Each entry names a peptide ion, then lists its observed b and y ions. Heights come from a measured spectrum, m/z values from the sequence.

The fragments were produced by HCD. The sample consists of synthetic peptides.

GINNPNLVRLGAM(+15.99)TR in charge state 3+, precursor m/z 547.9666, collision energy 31
mass_to_charge:171.113, height:11, annotation:b2
mass_to_charge:175.119, height:3, annotation:y1
mass_to_charge:285.156, height:6, annotation:b3
mass_to_charge:399.199, height:3, annotation:b4
mass_to_charge:410.727, height:8, annotation:y7^2
mass_to_charge:460.261, height:13, annotation:y8^2
mass_to_charge:516.803, height:5, annotation:y9^2
mass_to_charge:551.261, height:3, annotation:y5
mass_to_charge:573.824, height:8, annotation:y10^2
mass_to_charge:622.351, height:100, annotation:y11^2
mass_to_charge:664.345, height:1, annotation:y6
mass_to_charge:679.372, height:29, annotation:y12^2
mass_to_charge:736.394, height:80, annotation:y13^2

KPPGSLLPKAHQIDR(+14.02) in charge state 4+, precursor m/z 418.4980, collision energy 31
mass_to_charge:189.135, height:22, annotation:y1
mass_to_charge:209.126, height:2, annotation:y3^2
mass_to_charge:226.155, height:19, annotation:b2
mass_to_charge:304.162, height:10, annotation:y2
mass_to_charge:326.854, height:14, annotation:y8^3
mass_to_charge:341.685, height:15, annotation:y5^2
mass_to_charge:377.204, height:13, annotation:y6^2
mass_to_charge:417.246, height:16, annotation:y3
mass_to_charge:441.251, height:19, annotation:y7^2
mass_to_charge:450.261, height:4, annotation:y12^3
mass_to_charge:467.261, height:12, annotation:b5
mass_to_charge:482.612, height:30, annotation:y13^3
mass_to_charge:489.778, height:100, annotation:y8^2
mass_to_charge:514.963, height:24, annotation:y14^3
mass_to_charge:545.304, height:29, annotation:y4
mass_to_charge:546.320, height:18, annotation:y9^2
mass_to_charge:563.840, height:2, annotation:b11^2
mass_to_charge:580.345, height:34, annotation:b6
mass_to_charge:602.862, height:2, annotation:y10^2
mass_to_charge:646.378, height:7, annotation:y11^2
mass_to_charge:674.888, height:20, annotation:y12^2
mass_to_charge:682.363, height:21, annotation:y5
mass_to_charge:693.429, height:3, annotation:b7
mass_to_charge:723.415, height:12, annotation:y13^2
mass_to_charge:753.400, height:32, annotation:y6
mass_to_charge:881.495, height:7, annotation:y7
mass_to_charge:978.548, height:17, annotation:y8

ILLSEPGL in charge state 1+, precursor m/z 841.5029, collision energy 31
mass_to_charge:189.123, height:10, annotation:y2
mass_to_charge:227.175, height:49, annotation:b2
mass_to_charge:286.176, height:100, annotation:y3
mass_to_charge:340.259, height:14, annotation:b3
mass_to_charge:427.292, height:7, annotation:b4
mass_to_charge:556.334, height:5, annotation:b5

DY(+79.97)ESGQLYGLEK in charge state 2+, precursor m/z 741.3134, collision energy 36
mass_to_charge:147.113, height:30, annotation:y1
mass_to_charge:276.155, height:29, annotation:y2
mass_to_charge:359.064, height:100, annotation:b2
mass_to_charge:389.239, height:15, annotation:y3
mass_to_charge:446.261, height:75, annotation:y4
mass_to_charge:488.106, height:39, annotation:b3
mass_to_charge:575.138, height:9, annotation:b4
mass_to_charge:609.324, height:53, annotation:y5
mass_to_charge:722.408, height:31, annotation:y6
mass_to_charge:760.219, height:2, annotation:b6
mass_to_charge:850.467, height:5, annotation:y7
mass_to_charge:907.488, height:25, annotation:y8
mass_to_charge:994.520, height:37, annotation:y9
mass_to_charge:1123.563, height:14, annotation:y10

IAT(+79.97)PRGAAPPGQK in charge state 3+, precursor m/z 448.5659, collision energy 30
mass_to_charge:147.113, height:16, annotation:y1
mass_to_charge:185.128, height:8, annotation:b2
mass_to_charge:263.653, height:7, annotation:y5^2
mass_to_charge:275.171, height:2, annotation:y2
mass_to_charge:332.193, height:3, annotation:y3
mass_to_charge:366.142, height:5, annotation:b3
mass_to_charge:374.181, height:1, annotation:b7^2
mass_to_charge:409.700, height:2, annotation:b8^2
mass_to_charge:429.246, height:16, annotation:y4
mass_to_charge:489.778, height:100, annotation:y10^2
mass_to_charge:526.298, height:21, annotation:y5
mass_to_charge:580.285, height:5, annotation:y11^2
mass_to_charge:597.336, height:2, annotation:y6
mass_to_charge:615.803, height:24, annotation:y12^2
mass_to_charge:619.296, height:2, annotation:b5
mass_to_charge:725.394, height:3, annotation:y8
mass_to_charge:747.355, height:3, annotation:b7
mass_to_charge:818.392, height:6, annotation:b8

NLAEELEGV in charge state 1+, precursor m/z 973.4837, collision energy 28
mass_to_charge:228.134, height:68, annotation:b2
mass_to_charge:299.171, height:43, annotation:b3
mass_to_charge:304.150, height:18, annotation:y3
mass_to_charge:428.214, height:40, annotation:b4
mass_to_charge:546.277, height:13, annotation:y5
mass_to_charge:557.257, height:100, annotation:b5
mass_to_charge:670.341, height:50, annotation:b6
mass_to_charge:799.383, height:29, annotation:b7

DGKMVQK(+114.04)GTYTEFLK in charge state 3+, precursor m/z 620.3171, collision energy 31
mass_to_charge:147.113, height:34, annotation:y1
mass_to_charge:173.056, height:5, annotation:b2
mass_to_charge:260.197, height:20, annotation:y2
mass_to_charge:301.151, height:18, annotation:b3
mass_to_charge:407.265, height:23, annotation:y3
mass_to_charge:432.191, height:39, annotation:b4
mass_to_charge:451.232, height:11, annotation:b7^2
mass_to_charge:479.742, height:5, annotation:b8^2
mass_to_charge:530.266, height:6, annotation:b9^2
mass_to_charge:531.260, height:55, annotation:b5
mass_to_charge:536.308, height:13, annotation:y4
mass_to_charge:600.817, height:31, annotation:y9^2
mass_to_charge:611.798, height:4, annotation:b10^2
mass_to_charge:637.356, height:44, annotation:y5
mass_to_charge:659.318, height:40, annotation:b6
mass_to_charge:664.846, height:7, annotation:y10^2
mass_to_charge:714.380, height:6, annotation:y11^2
mass_to_charge:726.843, height:4, annotation:b12^2
mass_to_charge:779.900, height:5, annotation:y12^2
mass_to_charge:800.419, height:68, annotation:y6
mass_to_charge:843.948, height:5, annotation:y13^2
mass_to_charge:901.467, height:48, annotation:y7
mass_to_charge:958.488, height:100, annotation:y8
mass_to_charge:1200.626, height:12, annotation:y9

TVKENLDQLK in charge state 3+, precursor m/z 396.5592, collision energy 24
mass_to_charge:147.113, height:11, annotation:y1
mass_to_charge:201.123, height:11, annotation:b2
mass_to_charge:252.145, height:1, annotation:y4^2
mass_to_charge:260.197, height:9, annotation:y2
mass_to_charge:286.656, height:2, annotation:b5^2
mass_to_charge:308.687, height:4, annotation:y5^2
mass_to_charge:388.255, height:11, annotation:y3
mass_to_charge:400.711, height:2, annotation:b7^2
mass_to_charge:458.261, height:5, annotation:b4
mass_to_charge:494.277, height:100, annotation:y8^2
mass_to_charge:503.282, height:62, annotation:y4
mass_to_charge:543.811, height:54, annotation:y9^2
mass_to_charge:572.304, height:21, annotation:b5
mass_to_charge:616.366, height:11, annotation:y5
mass_to_charge:730.409, height:7, annotation:y6
mass_to_charge:800.415, height:1, annotation:b7
mass_to_charge:859.452, height:19, annotation:y7

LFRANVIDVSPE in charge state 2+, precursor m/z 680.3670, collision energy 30
mass_to_charge:148.060, height:2, annotation:y1
mass_to_charge:245.113, height:100, annotation:y2
mass_to_charge:332.145, height:17, annotation:y3
mass_to_charge:465.264, height:6, annotation:b8^2
mass_to_charge:558.314, height:1, annotation:b10^2
mass_to_charge:701.409, height:5, annotation:b6
mass_to_charge:814.493, height:6, annotation:b7
mass_to_charge:929.520, height:26, annotation:b8
mass_to_charge:1028.589, height:12, annotation:b9
mass_to_charge:1115.621, height:35, annotation:b10

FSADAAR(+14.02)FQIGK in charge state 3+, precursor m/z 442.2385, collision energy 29
mass_to_charge:147.113, height:11, annotation:y1
mass_to_charge:204.134, height:31, annotation:y2
mass_to_charge:235.108, height:10, annotation:b2
mass_to_charge:317.218, height:10, annotation:y3
mass_to_charge:417.253, height:2, annotation:y7^2
mass_to_charge:452.772, height:26, annotation:y8^2
mass_to_charge:510.285, height:22, annotation:y9^2
mass_to_charge:545.804, height:62, annotation:y10^2
mass_to_charge:589.320, height:100, annotation:y11^2
mass_to_charge:592.345, height:2, annotation:y5
mass_to_charge:733.363, height:2, annotation:b7
mass_to_charge:762.462, height:2, annotation:y6
mass_to_charge:833.499, height:3, annotation:y7
mass_to_charge:904.536, height:4, annotation:y8
mass_to_charge:1019.563, height:6, annotation:y9

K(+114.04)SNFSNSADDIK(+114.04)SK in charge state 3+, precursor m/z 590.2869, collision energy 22
mass_to_charge:147.113, height:4, annotation:y1
mass_to_charge:234.145, height:18, annotation:y2
mass_to_charge:295.187, height:3, annotation:y4^2
mass_to_charge:330.177, height:5, annotation:b2
mass_to_charge:339.664, height:4, annotation:b5^2
mass_to_charge:352.701, height:3, annotation:y5^2
mass_to_charge:396.685, height:8, annotation:b6^2
mass_to_charge:410.214, height:11, annotation:y6^2
mass_to_charge:440.201, height:44, annotation:b7^2
mass_to_charge:444.220, height:8, annotation:b3
mass_to_charge:445.733, height:14, annotation:y7^2
mass_to_charge:475.720, height:12, annotation:b8^2
mass_to_charge:476.283, height:40, annotation:y3
mass_to_charge:489.249, height:18, annotation:y8^2
mass_to_charge:533.233, height:14, annotation:b9^2
mass_to_charge:546.270, height:14, annotation:y9^2
mass_to_charge:589.367, height:21, annotation:y4
mass_to_charge:589.786, height:19, annotation:y10^2
mass_to_charge:590.747, height:19, annotation:b10^2
mass_to_charge:591.289, height:19, annotation:b4
mass_to_charge:647.289, height:6, annotation:b11^2
mass_to_charge:663.320, height:2, annotation:y11^2
mass_to_charge:678.321, height:15, annotation:b5
mass_to_charge:704.394, height:29, annotation:y5
mass_to_charge:720.342, height:5, annotation:y12^2
mass_to_charge:763.858, height:3, annotation:y13^2
mass_to_charge:768.358, height:14, annotation:b12^2
mass_to_charge:792.363, height:19, annotation:b6
mass_to_charge:811.874, height:6, annotation:b13^2
mass_to_charge:819.421, height:100, annotation:y6
mass_to_charge:879.396, height:14, annotation:b7
mass_to_charge:890.458, height:31, annotation:y7
mass_to_charge:950.433, height:5, annotation:b8
mass_to_charge:977.490, height:15, annotation:y8
mass_to_charge:1065.460, height:2, annotation:b9
mass_to_charge:1091.533, height:5, annotation:y9
mass_to_charge:1180.487, height:7, annotation:b10
mass_to_charge:1293.571, height:1, annotation:b11